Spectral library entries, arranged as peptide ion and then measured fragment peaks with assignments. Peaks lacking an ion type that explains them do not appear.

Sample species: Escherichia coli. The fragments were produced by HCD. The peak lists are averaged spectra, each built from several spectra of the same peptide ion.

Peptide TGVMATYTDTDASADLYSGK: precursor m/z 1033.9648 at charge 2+
```
129.102 / 16 y1-H2O
136.076 / 13 Imm-Y
147.113 / 8 y1
203.085 / 9 internal MA
204.134 / 16 y2
240.135 / 8 b3-H2O
258.145 / 100 b3
286.122 / 14 internal MAT-H2O
291.167 / 40 y3
304.132 / 16 internal MAT
389.187 / 15 b4
432.228 / 17 a5
442.216 / 15 b5-H2O
454.230 / 40 y4
460.225 / 14 b5
543.264 / 22 b6-H2O
567.314 / 32 y5
682.345 / 20 y6
706.328 / 14 b7-H2O
753.381 / 13 y7
840.415 / 22 y8
911.449 / 26 y9
1026.480 / 14 y10
1127.521 / 23 y11
1242.550 / 25 y12
1343.599 / 47 y13
1506.668 / 27 y14
1607.709 / 24 y15
1678.742 / 17 y16
1679.769 / 11 y16 isotope
```
Estimated confidence: 0.99

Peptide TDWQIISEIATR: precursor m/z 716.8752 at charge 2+
```
101.071 / 6 Imm-Q
158.092 / 5 y1-NH3
159.092 / 100 Imm-W
175.119 / 24 y1
189.087 / 5 a2
201.123 / 19 internal IS
217.081 / 14 b2
276.167 / 5 y2
302.113 / 5 internal DW
315.145 / 31 internal WQ
347.204 / 9 y3
403.160 / 13 b3
460.288 / 14 y4
531.219 / 12 b4
589.330 / 8 y5
644.303 / 7 b5
676.362 / 39 y6
789.447 / 64 y7
902.530 / 47 y8
1013.563 / 10 y9-NH3
1030.588 / 20 y9
```
Estimated confidence: 0.99